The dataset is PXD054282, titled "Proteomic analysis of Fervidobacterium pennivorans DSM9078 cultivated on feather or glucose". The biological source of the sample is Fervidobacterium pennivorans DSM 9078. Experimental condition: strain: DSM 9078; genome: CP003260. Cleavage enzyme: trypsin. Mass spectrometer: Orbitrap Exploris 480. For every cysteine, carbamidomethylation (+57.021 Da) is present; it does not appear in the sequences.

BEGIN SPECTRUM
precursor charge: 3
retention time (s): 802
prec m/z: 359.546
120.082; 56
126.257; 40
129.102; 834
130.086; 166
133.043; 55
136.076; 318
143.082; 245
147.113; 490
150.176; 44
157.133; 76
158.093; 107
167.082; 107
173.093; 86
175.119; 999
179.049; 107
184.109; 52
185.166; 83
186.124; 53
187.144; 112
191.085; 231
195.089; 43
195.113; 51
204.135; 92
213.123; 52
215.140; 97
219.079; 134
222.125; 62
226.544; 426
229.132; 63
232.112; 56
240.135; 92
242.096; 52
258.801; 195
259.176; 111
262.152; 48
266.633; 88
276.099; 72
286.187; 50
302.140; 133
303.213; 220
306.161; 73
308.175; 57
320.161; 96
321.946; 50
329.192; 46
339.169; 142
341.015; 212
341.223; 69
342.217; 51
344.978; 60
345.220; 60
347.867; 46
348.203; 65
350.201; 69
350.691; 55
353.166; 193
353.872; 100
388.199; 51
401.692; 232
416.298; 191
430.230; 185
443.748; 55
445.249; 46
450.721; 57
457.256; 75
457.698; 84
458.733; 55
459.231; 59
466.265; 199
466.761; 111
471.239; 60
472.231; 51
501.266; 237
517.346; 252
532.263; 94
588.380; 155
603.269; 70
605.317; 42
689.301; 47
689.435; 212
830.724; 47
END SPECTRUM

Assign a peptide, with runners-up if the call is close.
KQMTATIKR 99%

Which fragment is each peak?
y1-NH3 158.093; y1 175.119; b2-NH3 240.135; y4^2+ 259.176; y2-NH3 286.187; y2 303.213; y6^2+ 345.220; p-NH3^3+ 353.872; b3 388.199; y3 416.298; b4-H2O 471.239; y4 517.346; y5 588.380; y6 689.435

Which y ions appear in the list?
y1, y2, y3, y4, y5 and y6.